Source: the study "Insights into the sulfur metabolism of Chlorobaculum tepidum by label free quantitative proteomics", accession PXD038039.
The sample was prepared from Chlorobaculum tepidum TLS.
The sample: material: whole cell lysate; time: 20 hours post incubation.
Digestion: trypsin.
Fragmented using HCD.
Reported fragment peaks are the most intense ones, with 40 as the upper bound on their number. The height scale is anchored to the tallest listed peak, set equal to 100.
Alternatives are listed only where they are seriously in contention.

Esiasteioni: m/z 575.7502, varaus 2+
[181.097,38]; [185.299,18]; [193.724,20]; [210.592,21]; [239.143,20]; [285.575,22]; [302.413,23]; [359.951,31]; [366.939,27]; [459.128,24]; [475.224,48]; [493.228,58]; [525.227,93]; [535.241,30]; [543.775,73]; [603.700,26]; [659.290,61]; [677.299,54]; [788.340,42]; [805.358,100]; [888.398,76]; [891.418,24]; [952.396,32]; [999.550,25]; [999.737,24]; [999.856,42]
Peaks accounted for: y4 (475.22), y5 +W(+15.99) (677.30), y6 +Q (805.36), y7 +M(+15.99) (952.40), y8^2 +P (525.23), y5-H2O (659.29), y7-CH4SO (888.40), y8-CH4SO^2 (493.23), b2-H2O (181.10)
Call: TPM(+15.99)QW(+15.99)NADR
Estimated confidence: probable
Molecular formula: C47H71N15O17S
Theoretical neutral mass: 1149.4873 Da
Share of listed intensity explained: 53%
Cleavages seen: 5 of 8
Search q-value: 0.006
Species: Chlorobaculum tepidum
Precursor neutral mass: 1149.486 Da
Residues the ladder does not order: N6-R9